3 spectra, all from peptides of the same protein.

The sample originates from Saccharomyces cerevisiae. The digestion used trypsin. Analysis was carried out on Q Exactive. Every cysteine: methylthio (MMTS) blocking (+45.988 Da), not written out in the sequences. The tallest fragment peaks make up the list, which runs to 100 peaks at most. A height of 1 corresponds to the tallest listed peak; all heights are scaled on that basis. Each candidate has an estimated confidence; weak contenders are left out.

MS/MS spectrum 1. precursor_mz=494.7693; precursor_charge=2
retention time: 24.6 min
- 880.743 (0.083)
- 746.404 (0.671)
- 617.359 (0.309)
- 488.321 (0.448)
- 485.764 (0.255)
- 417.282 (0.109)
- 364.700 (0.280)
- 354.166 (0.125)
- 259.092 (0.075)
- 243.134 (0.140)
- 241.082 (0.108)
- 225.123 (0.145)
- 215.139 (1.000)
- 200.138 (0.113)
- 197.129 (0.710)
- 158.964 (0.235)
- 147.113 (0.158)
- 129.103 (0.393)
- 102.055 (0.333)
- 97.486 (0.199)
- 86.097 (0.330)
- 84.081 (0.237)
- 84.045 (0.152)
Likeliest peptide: EIEEAAAKK [99%]
Identified fragments: 215.139 (a2) | 746.404 (y7) | 488.321 (y5) | 129.103 (y1-18) | 102.055 (a1) | 86.097 (imm(L/I)) | 617.359 (y6) | 364.700 (y7-18^2) | 485.764 (precursor-18^2) | 84.081 (imm(K-17)) | 147.113 (y1) | 84.045 (imm(E-18)) | 225.123 (b2-18) | 243.134 (b2) | 354.166 (b3-18) | 200.138 (int. AK) | 417.282 (y4) | 241.082 (int. EE-18) | 259.092 (int. EE)

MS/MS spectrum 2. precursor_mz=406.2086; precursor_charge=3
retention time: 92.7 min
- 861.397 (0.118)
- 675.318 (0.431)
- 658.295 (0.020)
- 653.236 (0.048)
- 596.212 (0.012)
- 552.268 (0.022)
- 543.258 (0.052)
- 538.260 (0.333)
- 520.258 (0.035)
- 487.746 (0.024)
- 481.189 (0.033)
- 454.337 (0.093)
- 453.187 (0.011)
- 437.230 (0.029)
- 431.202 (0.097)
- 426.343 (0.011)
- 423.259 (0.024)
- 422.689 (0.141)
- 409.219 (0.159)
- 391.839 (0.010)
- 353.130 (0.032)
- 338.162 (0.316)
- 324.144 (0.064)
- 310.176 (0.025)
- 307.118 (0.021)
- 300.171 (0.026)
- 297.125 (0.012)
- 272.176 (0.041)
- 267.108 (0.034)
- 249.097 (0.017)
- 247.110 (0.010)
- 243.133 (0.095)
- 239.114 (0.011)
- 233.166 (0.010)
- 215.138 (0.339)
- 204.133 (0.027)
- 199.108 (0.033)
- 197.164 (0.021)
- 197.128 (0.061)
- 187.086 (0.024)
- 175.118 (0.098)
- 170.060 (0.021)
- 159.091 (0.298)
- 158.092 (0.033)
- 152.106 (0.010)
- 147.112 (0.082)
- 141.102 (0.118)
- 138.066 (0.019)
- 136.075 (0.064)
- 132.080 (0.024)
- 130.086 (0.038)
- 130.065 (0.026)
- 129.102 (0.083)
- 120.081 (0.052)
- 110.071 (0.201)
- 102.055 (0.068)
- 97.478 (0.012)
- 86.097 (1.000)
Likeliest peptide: LELWHEAYR [99%]
Identified fragments: 86.097 (imm(L/I)) | 675.318 (y5) | 215.138 (a2) | 538.260 (y4) | 338.162 (y5^2) | 159.091 (imm(W)) | 110.071 (imm(H)) | 409.219 (y3) | 422.689 (y6-17^2) | 861.397 (y6) | 175.118 (y1) | 431.202 (y6^2) | 243.133 (b2) | 102.055 (imm(E)) | 136.075 (imm(Y)) | 324.144 (int. WH) | 543.258 (y8-18^2) | 272.176 (int. LW-28) | 267.108 (int. HE) | 158.092 (y1-17) | 437.230 (int. LWH) | 300.171 (int. LW) | 487.746 (y7^2) | 552.268 (y8^2) | 658.295 (y5-17) | 249.097 (int. HE-18) | 239.114 (int. HE-28) | 453.187 (int. WHE)

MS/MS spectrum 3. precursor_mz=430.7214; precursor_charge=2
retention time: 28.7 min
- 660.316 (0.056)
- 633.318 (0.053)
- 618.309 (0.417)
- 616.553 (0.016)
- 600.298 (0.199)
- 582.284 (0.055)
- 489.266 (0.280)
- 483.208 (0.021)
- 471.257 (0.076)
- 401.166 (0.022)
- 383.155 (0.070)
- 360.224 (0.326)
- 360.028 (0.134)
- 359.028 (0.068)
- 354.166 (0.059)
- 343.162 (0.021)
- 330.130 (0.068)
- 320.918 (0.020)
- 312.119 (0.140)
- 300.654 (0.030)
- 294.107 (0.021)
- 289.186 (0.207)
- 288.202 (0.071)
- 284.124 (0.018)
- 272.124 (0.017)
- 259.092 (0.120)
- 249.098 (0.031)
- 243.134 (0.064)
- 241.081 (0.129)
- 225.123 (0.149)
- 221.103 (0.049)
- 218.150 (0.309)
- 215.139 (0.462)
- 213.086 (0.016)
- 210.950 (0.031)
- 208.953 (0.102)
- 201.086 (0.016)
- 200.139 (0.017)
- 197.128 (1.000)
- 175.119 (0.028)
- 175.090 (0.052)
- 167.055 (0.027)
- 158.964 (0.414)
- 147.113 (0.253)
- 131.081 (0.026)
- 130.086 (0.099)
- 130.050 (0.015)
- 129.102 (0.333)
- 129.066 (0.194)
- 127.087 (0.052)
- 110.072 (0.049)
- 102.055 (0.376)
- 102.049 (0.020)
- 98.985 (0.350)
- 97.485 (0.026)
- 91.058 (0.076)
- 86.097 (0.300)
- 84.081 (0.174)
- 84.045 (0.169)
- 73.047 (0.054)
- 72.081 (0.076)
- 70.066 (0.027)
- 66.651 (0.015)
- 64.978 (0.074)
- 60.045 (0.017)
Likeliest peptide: EIEEAAAK [99%]
Identified fragments: 215.139 (a2) | 618.309 (y6) | 102.055 (a1) | 129.102 (y1-18) | 360.224 (y4) | 218.150 (y2) | 86.097 (imm(L/I)) | 489.266 (y5) | 147.113 (y1) | 289.186 (y3) | 600.298 (y6-18) | 84.081 (imm(K-17)) | 84.045 (imm(E-18)) | 225.123 (b2-18) | 312.119 (int. EEA-18) | 241.081 (int. EE-18) | 259.092 (int. EE) | 130.086 (y1-17) | 471.257 (y5-18) | 330.130 (int. EEA) | 243.134 (b2) | 354.166 (b3-18) | 300.654 (y6-18^2) | 401.166 (int. EEAA) | 343.162 (int. EAAA) | 483.208 (b4-18) | 272.124 (int. EAA) | 200.139 (y2-18) | 201.086 (int. EA)

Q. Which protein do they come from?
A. Eukaryotic translation initiation factor 3 subunit A (RPG1, P38249).

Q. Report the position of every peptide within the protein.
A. LELWHEAYR (250-258), EIEEAAAK (859-866), EIEEAAAKK (859-867).

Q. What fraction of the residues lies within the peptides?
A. 18 out of 964 residues (2%).